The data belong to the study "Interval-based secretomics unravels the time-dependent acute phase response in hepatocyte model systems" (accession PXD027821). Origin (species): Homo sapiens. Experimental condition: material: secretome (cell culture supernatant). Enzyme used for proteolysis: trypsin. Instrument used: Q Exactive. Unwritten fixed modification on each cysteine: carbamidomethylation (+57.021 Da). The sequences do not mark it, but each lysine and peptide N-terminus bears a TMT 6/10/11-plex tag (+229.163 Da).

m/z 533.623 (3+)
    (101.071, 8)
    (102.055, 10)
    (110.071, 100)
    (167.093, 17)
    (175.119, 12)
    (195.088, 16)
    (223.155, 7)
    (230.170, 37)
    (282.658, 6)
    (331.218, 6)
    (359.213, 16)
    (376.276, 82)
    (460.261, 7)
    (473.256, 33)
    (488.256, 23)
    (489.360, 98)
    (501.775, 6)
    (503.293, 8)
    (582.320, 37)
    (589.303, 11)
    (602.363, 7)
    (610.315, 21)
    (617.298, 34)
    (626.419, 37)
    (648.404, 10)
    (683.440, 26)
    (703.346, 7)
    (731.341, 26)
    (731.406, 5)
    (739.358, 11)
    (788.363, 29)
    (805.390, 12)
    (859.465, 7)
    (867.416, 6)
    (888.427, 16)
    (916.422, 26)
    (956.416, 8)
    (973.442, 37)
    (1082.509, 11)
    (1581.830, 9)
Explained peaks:
376.28: y1 +K
489.36: y2 +L
626.42: y3 +H
683.44: y4 +G
359.21: b1 +E
488.26: b2 +E
617.30: b3 +E
731.34: b4 +N
788.36: b5 +G
916.42: b6 +Q
973.44: b7 +G
956.42: b7-NH3
331.22: a1
460.26: a2
589.30: a3
703.35: a4
888.43: a6
167.09: internal GH-CO
195.09: internal GH
101.07: imm(Q)
102.06: imm(E)
110.07: imm(H)
230.17: tag ion
Peptide call: EEENGQGHLK, 0.99
Formula: C62[13C]8H113N17[15N]2O23
Theoretical neutral mass: 1597.8466 Da
Intensity explained: 76%
Cleavages seen: 9 of 9
Source protein: Phosphorylated adapter RNA export protein (PHAX, Q9H814)
Residues: 189-198
Taxon: Homo sapiens
Precursor neutral mass: 1597.847 Da
Stretches of unproven order: none